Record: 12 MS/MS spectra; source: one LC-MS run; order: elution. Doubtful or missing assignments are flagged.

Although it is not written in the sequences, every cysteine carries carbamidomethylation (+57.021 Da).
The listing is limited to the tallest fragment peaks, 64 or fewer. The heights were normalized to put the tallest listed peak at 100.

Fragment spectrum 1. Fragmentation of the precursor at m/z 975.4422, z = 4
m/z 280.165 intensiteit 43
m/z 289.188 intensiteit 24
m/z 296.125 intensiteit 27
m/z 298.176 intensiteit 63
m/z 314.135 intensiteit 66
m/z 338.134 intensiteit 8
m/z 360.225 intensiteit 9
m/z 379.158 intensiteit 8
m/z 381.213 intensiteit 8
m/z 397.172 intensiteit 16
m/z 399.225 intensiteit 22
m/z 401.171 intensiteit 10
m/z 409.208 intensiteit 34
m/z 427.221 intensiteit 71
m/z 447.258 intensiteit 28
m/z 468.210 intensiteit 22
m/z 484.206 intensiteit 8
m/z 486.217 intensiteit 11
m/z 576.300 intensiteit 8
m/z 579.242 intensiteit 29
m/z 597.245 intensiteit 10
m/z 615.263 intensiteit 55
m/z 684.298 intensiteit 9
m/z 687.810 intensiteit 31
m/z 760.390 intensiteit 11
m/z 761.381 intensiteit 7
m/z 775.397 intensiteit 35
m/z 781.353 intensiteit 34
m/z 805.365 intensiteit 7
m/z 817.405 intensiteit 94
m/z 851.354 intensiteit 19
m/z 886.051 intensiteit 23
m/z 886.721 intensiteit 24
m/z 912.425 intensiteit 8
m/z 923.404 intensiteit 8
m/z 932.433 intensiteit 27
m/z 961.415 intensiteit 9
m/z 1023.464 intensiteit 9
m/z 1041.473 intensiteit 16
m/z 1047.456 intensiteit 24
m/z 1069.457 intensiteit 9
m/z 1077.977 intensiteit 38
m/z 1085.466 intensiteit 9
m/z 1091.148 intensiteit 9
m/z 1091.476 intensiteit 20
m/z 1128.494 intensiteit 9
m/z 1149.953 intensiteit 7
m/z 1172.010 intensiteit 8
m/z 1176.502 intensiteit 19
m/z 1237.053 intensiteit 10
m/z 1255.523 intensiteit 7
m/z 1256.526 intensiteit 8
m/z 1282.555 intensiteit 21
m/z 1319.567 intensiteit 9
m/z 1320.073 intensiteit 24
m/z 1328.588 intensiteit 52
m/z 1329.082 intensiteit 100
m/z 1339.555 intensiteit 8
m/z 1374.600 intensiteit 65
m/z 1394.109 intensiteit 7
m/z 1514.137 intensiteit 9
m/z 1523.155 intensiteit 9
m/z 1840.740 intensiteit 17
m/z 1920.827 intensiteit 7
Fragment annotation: 280.17 = b3-H2O, 289.19 = y3, 296.13 = int(PES-H2O), 298.18 = b3, 314.14 = int(PES), 360.23 = y4, 409.21 = y9++, 427.22 = int(PVTE), 447.26 = y5, 486.22 = int(PESTA), 576.30 = y6, 615.26 = int(PESTAE), 687.81 = y14++, 760.39 = y8, 817.41 = y9, 886.05 = y26+++, 932.43 = y10, 1047.46 = y11, 1069.46 = y21-NH3++, 1077.98 = y21++, 1128.49 = y22++, 1172.01 = y23++, 1176.50 = y12, 1319.57 = y26-H2O++, 1320.07 = y26-NH3++, 1328.59 = y26++, 1329.08 = y26++ isotope, 1374.60 = y14, 1514.14 = y30-NH3++, 1920.83 = y19
Shortlist:
  TVPVTEPESTAEPSESTPHDESSKPTEDDGPSESAAAK isolated at M+2 | 0.90
From protein: Cytochrome b5 heme-binding domain-containing protein (LOC100780914, I1L386)

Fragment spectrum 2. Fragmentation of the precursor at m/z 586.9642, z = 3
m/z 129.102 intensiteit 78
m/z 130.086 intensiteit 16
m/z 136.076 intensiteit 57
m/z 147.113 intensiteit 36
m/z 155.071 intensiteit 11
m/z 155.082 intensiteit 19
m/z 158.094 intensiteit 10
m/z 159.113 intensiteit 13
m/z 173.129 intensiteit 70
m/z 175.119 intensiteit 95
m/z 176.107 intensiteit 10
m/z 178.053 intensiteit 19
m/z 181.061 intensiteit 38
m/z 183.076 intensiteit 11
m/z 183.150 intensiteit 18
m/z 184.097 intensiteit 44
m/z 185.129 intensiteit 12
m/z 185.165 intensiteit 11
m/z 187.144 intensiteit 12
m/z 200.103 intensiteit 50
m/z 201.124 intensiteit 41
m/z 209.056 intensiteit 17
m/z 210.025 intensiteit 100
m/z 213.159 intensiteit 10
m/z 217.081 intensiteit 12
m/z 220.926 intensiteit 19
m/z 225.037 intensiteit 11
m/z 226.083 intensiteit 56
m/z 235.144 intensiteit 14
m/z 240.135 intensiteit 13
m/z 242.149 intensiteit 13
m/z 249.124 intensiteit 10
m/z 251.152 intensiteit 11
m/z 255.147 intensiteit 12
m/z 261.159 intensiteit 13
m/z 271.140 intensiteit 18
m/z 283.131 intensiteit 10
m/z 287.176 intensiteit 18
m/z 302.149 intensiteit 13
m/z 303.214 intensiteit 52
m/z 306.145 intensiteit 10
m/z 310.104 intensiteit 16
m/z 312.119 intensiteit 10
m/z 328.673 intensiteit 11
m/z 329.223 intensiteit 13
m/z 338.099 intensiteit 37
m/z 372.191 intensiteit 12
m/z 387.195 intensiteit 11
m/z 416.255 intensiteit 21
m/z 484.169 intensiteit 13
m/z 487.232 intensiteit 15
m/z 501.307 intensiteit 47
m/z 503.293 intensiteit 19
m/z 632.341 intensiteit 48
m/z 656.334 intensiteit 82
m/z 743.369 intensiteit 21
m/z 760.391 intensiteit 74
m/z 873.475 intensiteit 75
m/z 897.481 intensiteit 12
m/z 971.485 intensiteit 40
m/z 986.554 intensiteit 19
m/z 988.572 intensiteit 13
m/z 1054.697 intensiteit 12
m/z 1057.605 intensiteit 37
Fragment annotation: 158.09 = y1-NH3, 175.12 = y1, 226.08 = b2-H2O, 271.14 = int(AQA), 303.21 = y2, 372.19 = y6-NH3++, 484.17 = b4-H2O, 503.29 = y4, 632.34 = y5, 743.37 = y6-NH3, 760.39 = y6, 873.48 = y7, 986.55 = y8, 1057.61 = y9
Shortlist:
  ENEEAQALLQEAEKR isolated at M+1 | 0.99

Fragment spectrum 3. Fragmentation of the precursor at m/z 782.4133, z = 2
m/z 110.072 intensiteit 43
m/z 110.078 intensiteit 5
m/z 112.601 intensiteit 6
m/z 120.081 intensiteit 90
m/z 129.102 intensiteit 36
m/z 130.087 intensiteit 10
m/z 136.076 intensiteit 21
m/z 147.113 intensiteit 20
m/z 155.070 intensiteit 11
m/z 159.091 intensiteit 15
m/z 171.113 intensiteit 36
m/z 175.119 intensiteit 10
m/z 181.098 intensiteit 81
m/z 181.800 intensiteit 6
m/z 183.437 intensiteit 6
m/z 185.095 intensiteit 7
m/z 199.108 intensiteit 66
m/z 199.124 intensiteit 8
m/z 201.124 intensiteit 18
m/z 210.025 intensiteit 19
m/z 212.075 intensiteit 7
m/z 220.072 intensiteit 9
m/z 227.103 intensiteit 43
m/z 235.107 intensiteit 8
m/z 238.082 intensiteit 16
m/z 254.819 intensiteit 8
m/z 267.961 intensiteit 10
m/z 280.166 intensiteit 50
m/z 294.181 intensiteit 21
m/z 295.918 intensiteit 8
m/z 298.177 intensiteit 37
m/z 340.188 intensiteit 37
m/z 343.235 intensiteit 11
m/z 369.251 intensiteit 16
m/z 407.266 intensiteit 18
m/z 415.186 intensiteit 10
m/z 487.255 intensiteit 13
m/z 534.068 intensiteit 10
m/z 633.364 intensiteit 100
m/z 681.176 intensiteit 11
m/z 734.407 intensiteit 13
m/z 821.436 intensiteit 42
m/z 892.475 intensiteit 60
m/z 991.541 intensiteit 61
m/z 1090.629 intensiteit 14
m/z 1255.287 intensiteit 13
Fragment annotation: 120.08 = immonium F, 129.10 = y1-H2O, 130.09 = y1-NH3, 147.11 = y1, 280.17 = int(PTV-H2O), 294.18 = y2, 298.18 = int(PTV), 340.19 = int(PEL), 407.27 = y3, 487.26 = int(PELF), 633.36 = y5, 734.41 = y6, 821.44 = y7, 892.48 = y8, 991.54 = y9, 1090.63 = y10
Shortlist:
  GSMPTVVASTPELFK | 0.99

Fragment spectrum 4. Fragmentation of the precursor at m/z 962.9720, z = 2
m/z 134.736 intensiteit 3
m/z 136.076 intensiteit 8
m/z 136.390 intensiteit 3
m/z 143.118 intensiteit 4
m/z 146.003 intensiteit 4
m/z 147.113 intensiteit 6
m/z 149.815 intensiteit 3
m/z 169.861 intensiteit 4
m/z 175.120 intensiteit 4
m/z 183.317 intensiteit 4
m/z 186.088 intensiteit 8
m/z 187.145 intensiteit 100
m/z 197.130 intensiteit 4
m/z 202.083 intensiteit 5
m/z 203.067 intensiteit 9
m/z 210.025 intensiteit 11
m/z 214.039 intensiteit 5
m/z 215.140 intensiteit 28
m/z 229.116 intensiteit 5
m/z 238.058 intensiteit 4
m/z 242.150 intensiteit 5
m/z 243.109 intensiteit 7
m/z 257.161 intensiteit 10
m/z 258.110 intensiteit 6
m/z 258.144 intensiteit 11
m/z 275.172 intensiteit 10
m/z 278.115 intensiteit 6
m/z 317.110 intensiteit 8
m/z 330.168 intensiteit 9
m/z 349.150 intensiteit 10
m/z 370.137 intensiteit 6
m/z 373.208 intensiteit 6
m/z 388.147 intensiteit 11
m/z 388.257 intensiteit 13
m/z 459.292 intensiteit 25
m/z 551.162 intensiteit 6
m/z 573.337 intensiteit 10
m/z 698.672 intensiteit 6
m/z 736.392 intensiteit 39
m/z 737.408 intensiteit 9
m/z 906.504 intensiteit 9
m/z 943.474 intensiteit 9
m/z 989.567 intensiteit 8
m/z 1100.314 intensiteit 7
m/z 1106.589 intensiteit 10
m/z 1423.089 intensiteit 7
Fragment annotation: 136.08 = immonium Y, 147.11 = y1, 186.09 = int(NA), 187.15 = a2, 197.13 = b2-H2O, 202.08 = int(SN), 203.07 = int(DS), 215.14 = b2, 242.15 = int(LQ), 257.16 = y2-H2O, 258.11 = int(AEG), 258.14 = y2-NH3, 275.17 = y2, 278.12 = int(YN), 317.11 = int(DSN), 330.17 = b3, 349.15 = int(YNA), 388.15 = int(DSNA), 388.26 = y3, 459.29 = y4, 573.34 = y5, 906.50 = y8, 1106.59 = y10
Shortlist:
  TIDSNASEAEGIYNALQK isolated at M+1 | 0.99

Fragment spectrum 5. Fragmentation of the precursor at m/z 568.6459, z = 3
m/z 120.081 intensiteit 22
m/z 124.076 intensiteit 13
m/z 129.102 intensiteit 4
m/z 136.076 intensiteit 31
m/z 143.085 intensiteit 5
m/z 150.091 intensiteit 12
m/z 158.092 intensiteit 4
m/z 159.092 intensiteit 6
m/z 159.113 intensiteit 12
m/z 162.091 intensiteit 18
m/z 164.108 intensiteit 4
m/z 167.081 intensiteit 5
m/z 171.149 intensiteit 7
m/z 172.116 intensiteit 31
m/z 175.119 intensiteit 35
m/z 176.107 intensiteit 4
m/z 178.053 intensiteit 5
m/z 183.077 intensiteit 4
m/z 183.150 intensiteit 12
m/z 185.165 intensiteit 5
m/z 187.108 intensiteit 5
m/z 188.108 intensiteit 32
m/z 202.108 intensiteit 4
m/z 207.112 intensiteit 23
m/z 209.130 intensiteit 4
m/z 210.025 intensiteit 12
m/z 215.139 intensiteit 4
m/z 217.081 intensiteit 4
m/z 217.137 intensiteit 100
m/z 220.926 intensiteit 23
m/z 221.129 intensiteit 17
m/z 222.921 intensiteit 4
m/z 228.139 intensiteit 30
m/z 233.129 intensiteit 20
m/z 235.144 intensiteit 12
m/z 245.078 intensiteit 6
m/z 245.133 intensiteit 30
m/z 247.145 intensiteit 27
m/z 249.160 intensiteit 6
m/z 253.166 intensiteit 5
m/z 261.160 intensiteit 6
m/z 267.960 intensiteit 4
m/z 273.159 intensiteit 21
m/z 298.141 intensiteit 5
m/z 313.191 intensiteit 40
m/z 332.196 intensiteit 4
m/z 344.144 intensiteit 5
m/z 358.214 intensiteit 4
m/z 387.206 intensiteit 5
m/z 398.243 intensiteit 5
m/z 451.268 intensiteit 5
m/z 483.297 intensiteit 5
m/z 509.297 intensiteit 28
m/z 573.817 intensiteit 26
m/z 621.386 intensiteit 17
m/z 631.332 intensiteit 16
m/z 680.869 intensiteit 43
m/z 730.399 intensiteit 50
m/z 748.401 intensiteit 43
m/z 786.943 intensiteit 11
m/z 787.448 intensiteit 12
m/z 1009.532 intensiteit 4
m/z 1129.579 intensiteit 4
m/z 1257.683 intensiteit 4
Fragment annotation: 136.08 = immonium Y, 158.09 = y1-NH3, 175.12 = y1, 217.08 = int(DE-CO), 217.14 = a2, 245.08 = int(DE), 245.13 = b2, 298.14 = int(PAE), 344.14 = int(VDE), 451.27 = y3, 509.30 = y8++, 573.82 = y9++, 631.33 = y10++, 680.87 = y11++, 730.40 = y12++, 748.40 = y6, 786.94 = y13++, 787.45 = y13++ isotope
Shortlist:
  MLVVDELRPAEYLR | 0.99
From protein: Sucrose synthase (LOC100806761, I1L1U2)

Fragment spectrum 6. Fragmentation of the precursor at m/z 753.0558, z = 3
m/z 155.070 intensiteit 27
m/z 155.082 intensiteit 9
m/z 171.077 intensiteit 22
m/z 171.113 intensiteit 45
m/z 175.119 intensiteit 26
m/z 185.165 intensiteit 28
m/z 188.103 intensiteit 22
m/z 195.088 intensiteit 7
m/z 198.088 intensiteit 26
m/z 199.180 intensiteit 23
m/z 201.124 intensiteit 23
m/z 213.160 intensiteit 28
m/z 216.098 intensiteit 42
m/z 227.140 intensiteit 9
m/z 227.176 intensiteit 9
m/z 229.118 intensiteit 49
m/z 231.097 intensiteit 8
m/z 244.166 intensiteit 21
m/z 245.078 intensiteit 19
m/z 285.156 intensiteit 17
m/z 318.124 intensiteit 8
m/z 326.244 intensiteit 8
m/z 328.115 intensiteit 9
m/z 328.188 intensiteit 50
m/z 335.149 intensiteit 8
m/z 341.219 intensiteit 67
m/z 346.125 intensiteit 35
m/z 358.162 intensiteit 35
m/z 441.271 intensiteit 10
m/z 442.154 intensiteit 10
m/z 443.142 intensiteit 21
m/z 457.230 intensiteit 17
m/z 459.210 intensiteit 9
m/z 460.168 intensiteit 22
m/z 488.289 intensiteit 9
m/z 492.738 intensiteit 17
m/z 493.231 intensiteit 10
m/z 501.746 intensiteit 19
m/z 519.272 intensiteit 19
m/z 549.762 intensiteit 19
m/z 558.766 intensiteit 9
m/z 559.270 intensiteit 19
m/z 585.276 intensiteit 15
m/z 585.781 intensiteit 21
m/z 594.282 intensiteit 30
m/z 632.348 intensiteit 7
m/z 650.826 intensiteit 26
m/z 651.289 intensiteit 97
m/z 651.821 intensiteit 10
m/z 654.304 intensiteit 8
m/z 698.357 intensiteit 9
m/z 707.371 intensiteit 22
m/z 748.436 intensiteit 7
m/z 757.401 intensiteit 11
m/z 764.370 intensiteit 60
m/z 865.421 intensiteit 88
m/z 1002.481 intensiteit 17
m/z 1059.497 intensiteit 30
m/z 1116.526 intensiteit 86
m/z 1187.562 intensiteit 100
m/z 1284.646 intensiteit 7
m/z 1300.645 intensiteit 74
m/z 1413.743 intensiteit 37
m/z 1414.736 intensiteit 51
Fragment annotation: 171.11 = b2, 175.12 = y1, 185.17 = int(LV-CO), 188.10 = int(NT-CO), 195.09 = int(GH), 198.09 = int(NT-H2O), 199.18 = int(IL-CO), 201.12 = int(DL-CO), 213.16 = int(LV), 216.10 = int(NT), 227.18 = int(IL), 229.12 = int(DL), 231.10 = int(TE), 245.08 = int(ED), 285.16 = b3, 318.12 = y2-NH3, 326.24 = int(LVI), 328.12 = int(TED-H2O), 328.19 = int(DLV), 335.15 = y2, 346.13 = int(TED), 358.16 = int(EDL), 441.27 = int(DLVI), 457.23 = int(EDLV), 459.21 = int(TEDL), 460.17 = int(NTED), 492.74 = y9-H2O++, 493.23 = y9-NH3++, 501.75 = y9++, 549.76 = y11-H2O++, 558.77 = y11++, 559.27 = y11++ isotope, 585.28 = y12-H2O++, 585.78 = y12-H2O++ isotope, 594.28 = y12++, 650.83 = y13++, 651.29 = y6, 698.36 = y14-H2O++, 707.37 = y14++, 764.37 = y7, 865.42 = y8, 1002.48 = y9, 1059.50 = y10, 1116.53 = y11, 1187.56 = y12, 1300.65 = y13, 1413.74 = y14, 1414.74 = y14 isotope
Shortlist:
  GLNTEDLVILAGGHTIGTSACR isolated at M+2 | 0.99

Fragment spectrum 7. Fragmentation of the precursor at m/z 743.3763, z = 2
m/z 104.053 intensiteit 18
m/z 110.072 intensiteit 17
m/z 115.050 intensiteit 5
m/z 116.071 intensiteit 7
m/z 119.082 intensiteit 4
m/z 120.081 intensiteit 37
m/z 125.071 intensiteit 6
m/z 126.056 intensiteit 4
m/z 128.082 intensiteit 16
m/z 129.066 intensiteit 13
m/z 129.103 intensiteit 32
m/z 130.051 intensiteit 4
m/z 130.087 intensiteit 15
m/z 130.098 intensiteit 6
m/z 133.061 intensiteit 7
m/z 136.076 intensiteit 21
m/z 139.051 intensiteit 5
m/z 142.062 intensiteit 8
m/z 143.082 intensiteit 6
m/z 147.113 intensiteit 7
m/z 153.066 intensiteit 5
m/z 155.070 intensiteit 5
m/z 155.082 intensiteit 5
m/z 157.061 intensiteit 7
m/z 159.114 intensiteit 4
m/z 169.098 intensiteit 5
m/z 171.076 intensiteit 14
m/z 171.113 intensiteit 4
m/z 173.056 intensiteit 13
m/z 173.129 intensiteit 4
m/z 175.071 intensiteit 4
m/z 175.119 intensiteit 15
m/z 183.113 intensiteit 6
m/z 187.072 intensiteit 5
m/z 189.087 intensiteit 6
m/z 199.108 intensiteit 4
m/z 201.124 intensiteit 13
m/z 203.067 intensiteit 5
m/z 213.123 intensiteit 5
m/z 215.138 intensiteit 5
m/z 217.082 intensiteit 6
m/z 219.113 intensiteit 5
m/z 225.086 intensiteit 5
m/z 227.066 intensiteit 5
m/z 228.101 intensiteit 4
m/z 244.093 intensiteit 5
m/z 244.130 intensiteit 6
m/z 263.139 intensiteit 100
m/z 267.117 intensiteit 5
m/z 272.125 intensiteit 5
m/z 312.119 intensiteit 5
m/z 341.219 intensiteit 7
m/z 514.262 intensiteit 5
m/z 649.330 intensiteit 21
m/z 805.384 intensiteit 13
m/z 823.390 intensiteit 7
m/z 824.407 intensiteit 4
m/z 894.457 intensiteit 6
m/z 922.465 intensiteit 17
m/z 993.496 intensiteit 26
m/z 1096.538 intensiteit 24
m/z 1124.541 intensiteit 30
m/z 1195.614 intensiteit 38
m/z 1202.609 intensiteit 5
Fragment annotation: 104.05 = immonium M, 120.08 = immonium F, 136.08 = immonium Y, 263.14 = y2, 649.33 = b5, 805.38 = b7-H2O, 823.39 = b7, 922.47 = b8, 993.50 = b9, 1124.54 = b10
Shortlist:
  RLTYDSSVAMVPF | 0.99

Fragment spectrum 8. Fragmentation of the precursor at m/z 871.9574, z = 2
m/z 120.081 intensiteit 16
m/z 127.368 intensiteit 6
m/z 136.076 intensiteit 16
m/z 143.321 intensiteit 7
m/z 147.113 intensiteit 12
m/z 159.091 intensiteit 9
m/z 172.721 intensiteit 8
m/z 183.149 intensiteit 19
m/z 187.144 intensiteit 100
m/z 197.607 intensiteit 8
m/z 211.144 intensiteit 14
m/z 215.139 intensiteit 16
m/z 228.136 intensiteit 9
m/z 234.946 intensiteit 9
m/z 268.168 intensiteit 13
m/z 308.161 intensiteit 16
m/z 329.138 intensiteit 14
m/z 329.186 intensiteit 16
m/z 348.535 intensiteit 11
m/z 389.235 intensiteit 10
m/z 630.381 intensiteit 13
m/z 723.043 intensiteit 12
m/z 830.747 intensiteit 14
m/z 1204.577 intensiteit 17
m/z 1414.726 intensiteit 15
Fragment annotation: 147.11 = y1, 159.09 = immonium W, 183.15 = int(PL-CO), 187.14 = a2, 211.14 = int(PL), 215.14 = b2, 268.17 = int(PLG), 329.19 = b3, 389.24 = y3, 630.38 = y5, 1204.58 = y10, 1414.73 = y12
Shortlist:
  TLNPLGWTDDQILEK | 0.80

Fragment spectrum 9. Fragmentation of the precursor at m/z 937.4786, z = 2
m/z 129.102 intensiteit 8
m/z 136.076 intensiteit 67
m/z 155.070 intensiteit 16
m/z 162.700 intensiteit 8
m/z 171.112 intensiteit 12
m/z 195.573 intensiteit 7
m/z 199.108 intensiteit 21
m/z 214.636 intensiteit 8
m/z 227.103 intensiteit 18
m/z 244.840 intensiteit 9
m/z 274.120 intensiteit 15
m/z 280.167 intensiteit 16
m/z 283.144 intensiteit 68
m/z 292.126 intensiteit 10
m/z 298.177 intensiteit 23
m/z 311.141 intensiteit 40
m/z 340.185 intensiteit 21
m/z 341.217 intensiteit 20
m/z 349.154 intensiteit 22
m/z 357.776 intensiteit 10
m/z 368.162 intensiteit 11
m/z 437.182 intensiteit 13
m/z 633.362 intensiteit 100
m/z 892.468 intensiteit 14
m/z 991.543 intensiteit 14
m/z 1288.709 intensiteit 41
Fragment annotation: 129.10 = y1-H2O, 136.08 = immonium Y, 171.11 = int(VA), 199.11 = int(PT), 227.10 = int(PE), 280.17 = int(PTV-H2O), 283.14 = a2, 298.18 = int(PTV), 311.14 = b2, 340.19 = int(PEL), 368.16 = b3, 437.18 = b4-H2O, 633.36 = y5, 892.47 = y8, 991.54 = y9, 1288.71 = y12
Shortlist:
  YFGSMPTVVASTPELFK | 0.90

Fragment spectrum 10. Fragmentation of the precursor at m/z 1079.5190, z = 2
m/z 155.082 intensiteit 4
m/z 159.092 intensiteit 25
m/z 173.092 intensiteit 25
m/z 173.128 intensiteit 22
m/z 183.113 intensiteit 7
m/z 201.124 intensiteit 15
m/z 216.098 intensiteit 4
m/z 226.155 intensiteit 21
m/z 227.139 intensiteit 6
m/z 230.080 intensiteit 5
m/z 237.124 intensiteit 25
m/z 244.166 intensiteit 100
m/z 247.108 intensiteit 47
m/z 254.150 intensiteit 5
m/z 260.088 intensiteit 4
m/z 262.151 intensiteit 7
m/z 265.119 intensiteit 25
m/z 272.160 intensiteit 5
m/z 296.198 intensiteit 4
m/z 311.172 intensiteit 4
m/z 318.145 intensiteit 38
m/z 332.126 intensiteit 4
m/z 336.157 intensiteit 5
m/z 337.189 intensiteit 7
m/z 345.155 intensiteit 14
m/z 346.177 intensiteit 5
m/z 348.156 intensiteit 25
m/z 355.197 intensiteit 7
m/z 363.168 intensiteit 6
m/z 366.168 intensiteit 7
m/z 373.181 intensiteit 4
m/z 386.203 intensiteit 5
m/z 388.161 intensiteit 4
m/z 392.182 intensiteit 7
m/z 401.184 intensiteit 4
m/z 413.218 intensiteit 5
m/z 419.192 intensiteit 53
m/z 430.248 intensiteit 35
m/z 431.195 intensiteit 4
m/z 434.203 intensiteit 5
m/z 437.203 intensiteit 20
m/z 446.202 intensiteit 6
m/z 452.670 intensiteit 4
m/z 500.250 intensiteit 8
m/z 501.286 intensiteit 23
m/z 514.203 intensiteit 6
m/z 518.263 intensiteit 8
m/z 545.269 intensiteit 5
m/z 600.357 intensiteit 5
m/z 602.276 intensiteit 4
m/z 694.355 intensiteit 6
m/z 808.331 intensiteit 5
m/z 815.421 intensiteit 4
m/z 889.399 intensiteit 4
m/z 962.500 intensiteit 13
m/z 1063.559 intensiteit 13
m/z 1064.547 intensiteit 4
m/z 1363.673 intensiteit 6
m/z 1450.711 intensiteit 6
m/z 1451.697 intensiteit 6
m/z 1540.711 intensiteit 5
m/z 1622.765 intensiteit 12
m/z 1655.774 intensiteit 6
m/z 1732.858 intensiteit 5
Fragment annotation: 155.08 = b2-H2O, 159.09 = immonium W, 173.09 = b2, 173.13 = int(TV-CO), 183.11 = int(TV-H2O), 201.12 = int(TV), 216.10 = int(NT), 226.16 = y2-H2O, 227.14 = y2-NH3, 237.12 = int(TY-CO), 244.17 = y2, 247.11 = int(TY-H2O), 254.15 = int(TVA-H2O), 260.09 = int(GDS), 265.12 = int(TY), 272.16 = int(TVA), 318.15 = b3-H2O, 336.16 = b3, 345.16 = int(GWT), 348.16 = int(TYT-H2O), 363.17 = int(TFN), 366.17 = int(TYT), 386.20 = int(NTVA), 388.16 = int(SGGW), 413.22 = y3-NH3, 419.19 = b4-H2O, 430.25 = y3, 437.20 = b4, 501.29 = y4, 518.26 = b5-H2O, 600.36 = y5, 962.50 = y8, 1063.56 = y9, 1363.67 = y12, 1450.71 = y13, 1622.77 = y15
Shortlist:
  ATYTVGDSGGWTFNTVAWPK | 0.99
From protein: Basic blue protein (LOC100499869, C6SXK8)

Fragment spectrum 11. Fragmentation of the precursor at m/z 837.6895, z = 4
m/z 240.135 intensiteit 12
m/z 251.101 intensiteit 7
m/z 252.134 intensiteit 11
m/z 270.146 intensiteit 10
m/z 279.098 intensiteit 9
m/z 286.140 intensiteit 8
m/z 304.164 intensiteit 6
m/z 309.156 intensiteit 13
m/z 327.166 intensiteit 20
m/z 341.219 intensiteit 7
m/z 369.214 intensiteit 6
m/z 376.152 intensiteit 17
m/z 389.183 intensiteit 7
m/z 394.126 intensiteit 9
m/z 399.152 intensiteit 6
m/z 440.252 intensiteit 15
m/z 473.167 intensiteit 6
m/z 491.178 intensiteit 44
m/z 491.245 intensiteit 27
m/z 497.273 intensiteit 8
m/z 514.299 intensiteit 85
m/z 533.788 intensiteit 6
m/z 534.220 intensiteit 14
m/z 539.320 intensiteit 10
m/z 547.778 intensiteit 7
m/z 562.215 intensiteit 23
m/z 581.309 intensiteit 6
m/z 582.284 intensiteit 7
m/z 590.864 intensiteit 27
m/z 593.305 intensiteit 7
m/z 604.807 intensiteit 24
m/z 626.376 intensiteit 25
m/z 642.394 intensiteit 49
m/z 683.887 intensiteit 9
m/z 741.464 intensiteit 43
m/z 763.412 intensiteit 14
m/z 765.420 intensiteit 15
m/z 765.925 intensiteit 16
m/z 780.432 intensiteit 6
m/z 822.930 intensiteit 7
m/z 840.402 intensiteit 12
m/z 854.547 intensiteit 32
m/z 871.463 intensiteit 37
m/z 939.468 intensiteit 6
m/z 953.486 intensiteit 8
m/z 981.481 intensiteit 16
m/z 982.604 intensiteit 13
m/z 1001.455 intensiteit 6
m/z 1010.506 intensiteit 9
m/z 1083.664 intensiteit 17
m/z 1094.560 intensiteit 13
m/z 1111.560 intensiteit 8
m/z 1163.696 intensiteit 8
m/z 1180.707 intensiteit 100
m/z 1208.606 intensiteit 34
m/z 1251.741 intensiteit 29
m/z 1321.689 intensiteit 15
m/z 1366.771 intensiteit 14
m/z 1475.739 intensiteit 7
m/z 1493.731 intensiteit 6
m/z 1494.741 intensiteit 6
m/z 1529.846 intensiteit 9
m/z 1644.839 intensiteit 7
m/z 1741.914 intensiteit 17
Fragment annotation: 251.10 = int(DY-CO), 252.13 = int(PTA-H2O), 270.15 = int(PTA), 279.10 = int(DY), 286.14 = b3, 304.16 = y2, 309.16 = int(PTQ-H2O), 327.17 = int(PTQ), 341.22 = int(LNI), 369.21 = int(VPTA), 376.15 = int(PDY), 389.18 = int(GLW[+31.9898]), 394.13 = int(DYD), 440.25 = int(PTQL), 491.18 = int(PDYD), 497.27 = y4-NH3, 514.30 = y4, 539.32 = int(PTQLV), 562.22 = int(PDYDA), 581.31 = y15+++, 590.86 = y10++, 593.31 = int(PTAVSH), 626.38 = y11++, 642.39 = y5, 683.89 = y12++, 741.46 = y6, 765.42 = y13++, 765.93 = y13++ isotope, 822.93 = y14++, 854.55 = y7, 871.46 = y15++, 982.60 = y8, 1083.66 = y9, 1180.71 = y10, 1251.74 = y11, 1366.77 = y12, 1475.74 = b14-H2O, 1493.73 = b14, 1494.74 = b14 isotope, 1529.85 = y13, 1741.91 = y15
Shortlist:
  EGVPTAVSHGLW[+31.9898]LNIPDYDAPTQLVKPLER | 0.75

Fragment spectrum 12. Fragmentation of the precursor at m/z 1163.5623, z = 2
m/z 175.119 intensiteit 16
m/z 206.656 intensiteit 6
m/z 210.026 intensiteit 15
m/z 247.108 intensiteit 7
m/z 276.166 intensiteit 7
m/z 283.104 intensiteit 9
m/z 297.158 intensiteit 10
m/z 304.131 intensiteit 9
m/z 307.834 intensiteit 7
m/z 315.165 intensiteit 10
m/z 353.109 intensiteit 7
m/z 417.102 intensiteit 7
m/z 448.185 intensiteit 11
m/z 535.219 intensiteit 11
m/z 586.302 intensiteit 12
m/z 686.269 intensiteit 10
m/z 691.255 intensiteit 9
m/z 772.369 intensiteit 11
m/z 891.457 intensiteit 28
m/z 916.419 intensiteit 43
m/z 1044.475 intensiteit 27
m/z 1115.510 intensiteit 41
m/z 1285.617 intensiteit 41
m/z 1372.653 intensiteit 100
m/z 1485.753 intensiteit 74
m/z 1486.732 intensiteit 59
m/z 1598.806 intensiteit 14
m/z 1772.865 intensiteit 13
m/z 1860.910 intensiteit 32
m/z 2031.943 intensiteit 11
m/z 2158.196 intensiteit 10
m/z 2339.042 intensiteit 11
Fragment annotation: 175.12 = y1, 276.17 = y2, 448.19 = b5-H2O, 535.22 = b6-H2O, 586.30 = y4, 772.37 = y6, 916.42 = y8, 1044.48 = y9, 1115.51 = y10, 1285.62 = y12, 1372.65 = y13, 1485.75 = y14, 1598.81 = y15, 1772.87 = y17, 2031.94 = b21-H2O
Shortlist:
  SGSSFSSSIISGLAQGSGEYFTR isolated at M+1 | 0.99
From protein: Peptidase A1 domain-containing protein (LOC100794269, I1NCM4)

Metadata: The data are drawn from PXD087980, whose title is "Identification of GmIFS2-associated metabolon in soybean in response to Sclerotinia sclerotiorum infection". The biological material was derived from Glycine max. The sample: strain: Williams 82; material: stem; genotype: GmIFS2-YFP transgenic; treatment: Sclerotinia sclerotiorum infection; extract: anti-GFP co-immunoprecipitation. Digest: trypsin. Which instrument? Q Exactive.